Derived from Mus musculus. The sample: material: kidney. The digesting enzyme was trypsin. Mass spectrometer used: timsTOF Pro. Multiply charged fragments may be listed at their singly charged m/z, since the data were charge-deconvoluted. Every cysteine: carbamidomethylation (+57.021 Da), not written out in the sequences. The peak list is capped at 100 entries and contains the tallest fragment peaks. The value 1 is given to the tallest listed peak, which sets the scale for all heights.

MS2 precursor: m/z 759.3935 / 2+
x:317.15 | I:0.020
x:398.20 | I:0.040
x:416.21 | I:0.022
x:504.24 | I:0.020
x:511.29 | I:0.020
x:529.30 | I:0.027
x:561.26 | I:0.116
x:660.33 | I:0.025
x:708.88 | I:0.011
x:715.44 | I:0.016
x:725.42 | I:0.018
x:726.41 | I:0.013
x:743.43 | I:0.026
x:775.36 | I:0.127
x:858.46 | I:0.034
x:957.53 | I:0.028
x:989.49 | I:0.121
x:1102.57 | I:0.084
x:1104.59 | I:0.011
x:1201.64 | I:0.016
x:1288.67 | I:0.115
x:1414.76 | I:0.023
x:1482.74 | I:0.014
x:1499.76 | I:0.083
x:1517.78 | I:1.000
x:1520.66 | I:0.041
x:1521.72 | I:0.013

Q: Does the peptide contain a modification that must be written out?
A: Yes. Mods: hydroxyisobutyrylation on K6.

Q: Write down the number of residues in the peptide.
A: The peptide has 13 residues.

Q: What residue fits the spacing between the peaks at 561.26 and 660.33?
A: Between the peaks lies a gap of 99.07, matching valine (V), for which the residue mass is 99.07.

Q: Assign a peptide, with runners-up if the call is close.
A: TQSVLK(+86.04)DVGAEER
Certainty: 0.90

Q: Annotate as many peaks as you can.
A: 317.15 = b3, 398.20 = b4-H2O, 416.21 = b4, 504.24 = y4, 511.29 = b5-H2O, 529.30 = b5, 561.26 = y5, 660.33 = y6, 715.44 = a6, 725.42 = b6-H2O, 726.41 = b6-NH3, 743.43 = b6, 775.36 = y7, 858.46 = b7, 957.53 = b8, 989.49 = y8, 1102.57 = y9, 1201.64 = y10, 1288.67 = y11, 1517.78 = p

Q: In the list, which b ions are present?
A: b3, b4, b5, b6, b7 and b8.

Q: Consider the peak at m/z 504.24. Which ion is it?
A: The signal at m/z 504.24 is annotated y4: the last 4 residues (AEER), charge 1+.